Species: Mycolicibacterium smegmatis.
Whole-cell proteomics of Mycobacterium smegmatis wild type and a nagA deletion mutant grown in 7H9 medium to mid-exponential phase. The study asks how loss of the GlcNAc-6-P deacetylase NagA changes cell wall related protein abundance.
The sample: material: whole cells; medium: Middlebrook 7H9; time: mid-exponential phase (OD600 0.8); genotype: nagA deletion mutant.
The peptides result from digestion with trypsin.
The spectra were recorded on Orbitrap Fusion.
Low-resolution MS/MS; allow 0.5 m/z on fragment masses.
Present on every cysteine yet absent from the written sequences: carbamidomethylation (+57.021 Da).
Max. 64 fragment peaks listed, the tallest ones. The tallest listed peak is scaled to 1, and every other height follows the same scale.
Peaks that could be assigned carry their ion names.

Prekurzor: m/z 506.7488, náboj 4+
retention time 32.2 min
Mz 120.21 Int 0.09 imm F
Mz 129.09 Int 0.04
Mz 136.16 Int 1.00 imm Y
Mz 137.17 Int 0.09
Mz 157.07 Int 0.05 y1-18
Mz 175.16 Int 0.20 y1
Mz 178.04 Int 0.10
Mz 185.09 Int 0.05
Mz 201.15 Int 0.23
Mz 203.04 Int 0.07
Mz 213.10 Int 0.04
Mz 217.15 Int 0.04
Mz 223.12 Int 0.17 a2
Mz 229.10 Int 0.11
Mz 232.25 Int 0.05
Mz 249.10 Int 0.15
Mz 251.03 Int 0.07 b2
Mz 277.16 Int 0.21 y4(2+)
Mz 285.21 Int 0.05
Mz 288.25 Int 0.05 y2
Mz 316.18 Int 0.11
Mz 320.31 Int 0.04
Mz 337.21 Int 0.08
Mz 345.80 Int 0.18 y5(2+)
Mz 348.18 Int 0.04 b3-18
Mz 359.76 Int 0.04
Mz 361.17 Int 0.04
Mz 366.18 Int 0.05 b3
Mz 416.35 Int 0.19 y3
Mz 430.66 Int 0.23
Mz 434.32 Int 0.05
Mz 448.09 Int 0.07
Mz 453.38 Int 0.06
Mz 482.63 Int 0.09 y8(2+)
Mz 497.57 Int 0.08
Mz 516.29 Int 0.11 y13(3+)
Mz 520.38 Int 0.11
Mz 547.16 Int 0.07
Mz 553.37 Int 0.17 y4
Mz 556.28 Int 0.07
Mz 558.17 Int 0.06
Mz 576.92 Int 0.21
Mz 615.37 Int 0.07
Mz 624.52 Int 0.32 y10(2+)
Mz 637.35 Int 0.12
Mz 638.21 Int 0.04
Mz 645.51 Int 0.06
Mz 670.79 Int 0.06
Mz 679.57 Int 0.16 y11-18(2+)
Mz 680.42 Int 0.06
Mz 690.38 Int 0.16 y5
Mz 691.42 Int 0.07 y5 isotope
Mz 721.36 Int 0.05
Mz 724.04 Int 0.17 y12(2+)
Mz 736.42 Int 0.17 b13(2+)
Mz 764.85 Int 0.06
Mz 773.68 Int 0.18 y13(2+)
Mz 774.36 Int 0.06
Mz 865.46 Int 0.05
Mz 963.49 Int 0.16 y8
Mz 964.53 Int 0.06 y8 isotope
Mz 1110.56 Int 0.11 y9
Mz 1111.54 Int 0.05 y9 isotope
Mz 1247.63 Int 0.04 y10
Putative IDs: {"YSDIVAQHFGTDHHQIR": "99%"}
Calculated monoisotopic mass: 2022.9660 Da
Explained intensity: 59%
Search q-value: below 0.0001
Source protein: asparagine synthase (glutamine-hydrolyzing) (MSMEI_2532, I7FBU9)
Location: 308-324
Species: Mycolicibacterium smegmatis
Order taken from the database: Y1-S2, A6-Q7, G10-D12